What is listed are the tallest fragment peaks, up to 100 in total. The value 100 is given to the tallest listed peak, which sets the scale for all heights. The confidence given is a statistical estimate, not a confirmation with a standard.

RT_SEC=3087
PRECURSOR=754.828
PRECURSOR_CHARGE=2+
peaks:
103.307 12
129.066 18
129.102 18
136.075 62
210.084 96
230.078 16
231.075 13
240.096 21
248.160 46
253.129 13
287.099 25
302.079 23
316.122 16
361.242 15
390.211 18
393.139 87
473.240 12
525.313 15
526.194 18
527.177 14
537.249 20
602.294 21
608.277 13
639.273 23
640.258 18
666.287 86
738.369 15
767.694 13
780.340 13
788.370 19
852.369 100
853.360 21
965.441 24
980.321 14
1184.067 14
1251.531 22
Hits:
#1 EQDGNLWEM[Oxidation]SQR | 0.99
Modified residues: oxidation on M9 | Formula: C61H93N19O24S | Monoisotopic mass: 1507.6362 Da | Bonds covered: 6 of 11 | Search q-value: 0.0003
Fragment assignments:
240.10,b2-H2O
287.10,DGN internal
390.21,y3
526.19,b5-H2O
527.18,b5-NH3
537.25,y4
602.29,y5-CH4SO
639.27,b6-H2O
640.26,b6-NH3
666.29,y5
788.37,y6-CH4SO
852.37,y6
965.44,y7
1251.53,y10

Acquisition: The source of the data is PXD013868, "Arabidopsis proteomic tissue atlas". The material is from Arabidopsis thaliana. Sample conditions: strain: Columbia-0; genotype: wild type. Protein digestion was performed with trypsin. Instrument = Q Exactive HF; fragmentation = HCD.